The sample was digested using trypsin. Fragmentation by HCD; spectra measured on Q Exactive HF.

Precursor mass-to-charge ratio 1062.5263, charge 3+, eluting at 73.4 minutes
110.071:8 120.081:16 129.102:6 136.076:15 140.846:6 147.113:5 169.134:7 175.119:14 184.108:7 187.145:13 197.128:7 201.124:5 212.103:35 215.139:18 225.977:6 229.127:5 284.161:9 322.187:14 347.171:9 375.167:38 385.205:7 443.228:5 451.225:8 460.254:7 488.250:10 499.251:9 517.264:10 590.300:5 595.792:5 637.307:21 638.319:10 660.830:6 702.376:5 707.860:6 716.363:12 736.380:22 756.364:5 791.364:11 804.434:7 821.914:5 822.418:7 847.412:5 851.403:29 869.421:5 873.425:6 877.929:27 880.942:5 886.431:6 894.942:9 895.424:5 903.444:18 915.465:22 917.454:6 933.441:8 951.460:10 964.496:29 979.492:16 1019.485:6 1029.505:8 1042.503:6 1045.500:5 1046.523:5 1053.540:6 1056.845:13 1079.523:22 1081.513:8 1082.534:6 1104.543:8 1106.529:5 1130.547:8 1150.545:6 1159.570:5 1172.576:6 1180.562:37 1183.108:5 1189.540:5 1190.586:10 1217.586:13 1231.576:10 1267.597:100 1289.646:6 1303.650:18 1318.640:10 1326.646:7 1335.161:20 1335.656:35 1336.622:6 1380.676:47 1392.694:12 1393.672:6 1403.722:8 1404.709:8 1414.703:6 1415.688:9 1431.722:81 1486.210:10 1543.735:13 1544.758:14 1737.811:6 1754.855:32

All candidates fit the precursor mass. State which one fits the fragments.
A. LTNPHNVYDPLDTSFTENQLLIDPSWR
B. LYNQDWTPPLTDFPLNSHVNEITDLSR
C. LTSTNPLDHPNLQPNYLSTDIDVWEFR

The answer is C. b and y ions matched to peaks: 6 for A, 2 for B and 27 for C.

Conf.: almost certain, 99%
Ions assigned: 110.071 -> imm(H) | 120.081 -> imm(F) | 136.076 -> imm(Y) | 175.119 -> y1 | 184.108 -> internal NP-CO | 187.145 -> a2 | 197.128 -> b2-H2O | 201.124 -> internal LS | 212.103 -> internal NP | 215.139 -> b2 | 284.161 -> b3-H2O | 322.187 -> y2 | 375.167 -> internal PNY | 385.205 -> b4-H2O | 451.225 -> y3 | 488.250 -> internal PNYL | 499.251 -> b5-H2O | 517.264 -> b5 | 595.792 -> b11^2+ | 637.307 -> y4 | 707.860 -> b13-NH3^2+ | 716.363 -> b13^2+ | 736.380 -> y5 | 756.364 -> b14-NH3^2+ | 821.914 -> b15^2+ | 822.418 -> b15^2+ M+1 | 851.403 -> y6 | 869.421 -> y14-NH3^2+ | 877.929 -> y14^2+ | 894.942 -> b16-NH3^2+ | 903.444 -> b16^2+ | 933.441 -> y15-NH3^2+ | 951.460 -> b17-NH3^2+ | 964.496 -> y7 | 979.492 -> b9 | 1045.500 -> b19-NH3^2+ | 1046.523 -> y17-H2O^2+ | 1056.845 -> precursor-NH3^3+ | 1079.523 -> y8 | 1159.570 -> b21-NH3^2+ | 1172.576 -> y19^2+ | 1180.562 -> y9 | 1190.586 -> b11 | 1267.597 -> y10 | 1303.650 -> b12 | 1326.646 -> y22-NH3^2+ | 1335.161 -> y22^2+ | 1335.656 -> y22^2+ M+1 | 1380.676 -> y11 | 1403.722 -> a13 | 1414.703 -> b13-NH3 | 1431.722 -> b13 | 1486.210 -> y25^2+ | 1543.735 -> y12 | 1737.811 -> y14-NH3 | 1754.855 -> y14